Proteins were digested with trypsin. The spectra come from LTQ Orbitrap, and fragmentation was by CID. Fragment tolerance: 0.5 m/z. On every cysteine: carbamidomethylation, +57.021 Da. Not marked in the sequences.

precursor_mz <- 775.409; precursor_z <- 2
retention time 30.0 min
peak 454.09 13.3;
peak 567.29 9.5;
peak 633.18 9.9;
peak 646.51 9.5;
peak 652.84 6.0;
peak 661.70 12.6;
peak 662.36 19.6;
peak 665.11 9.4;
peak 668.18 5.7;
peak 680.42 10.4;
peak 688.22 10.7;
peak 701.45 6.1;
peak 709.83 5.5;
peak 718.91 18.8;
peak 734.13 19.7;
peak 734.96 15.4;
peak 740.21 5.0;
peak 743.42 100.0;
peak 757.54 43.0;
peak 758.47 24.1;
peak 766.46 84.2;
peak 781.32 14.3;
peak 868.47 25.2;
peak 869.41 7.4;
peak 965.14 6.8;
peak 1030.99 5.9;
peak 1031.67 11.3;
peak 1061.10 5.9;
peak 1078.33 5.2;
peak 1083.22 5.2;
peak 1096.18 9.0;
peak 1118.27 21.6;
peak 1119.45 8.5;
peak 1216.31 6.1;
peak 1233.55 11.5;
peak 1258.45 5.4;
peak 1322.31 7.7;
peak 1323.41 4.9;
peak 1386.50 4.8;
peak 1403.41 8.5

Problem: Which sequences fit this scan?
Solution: INGM(+15.99)SYSTLIHGLK (0.99)

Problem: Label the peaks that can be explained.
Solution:
y4+	454.09
y5+	567.29
y11++	633.18
y12-H2O++	652.84
y12++	661.70
y6-H2O+	662.36
b6-NH3+	665.11
y6+	680.42
y13-H2O++	709.83
y13++	718.91
parent-H2O++	766.46
y7+	781.32
y8+	868.47
y8+ iso1	869.41
b9-H2O+	965.14
y9+	1031.67
b10-H2O+	1078.33
b10+	1096.18
y10+	1118.27
y10+ iso1	1119.45
b11-NH3+	1216.31
b11+	1233.55
b13-NH3+	1386.50
b13+	1403.41

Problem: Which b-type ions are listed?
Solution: b10, b11 and b13.

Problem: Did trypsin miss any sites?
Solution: No missed cleavages.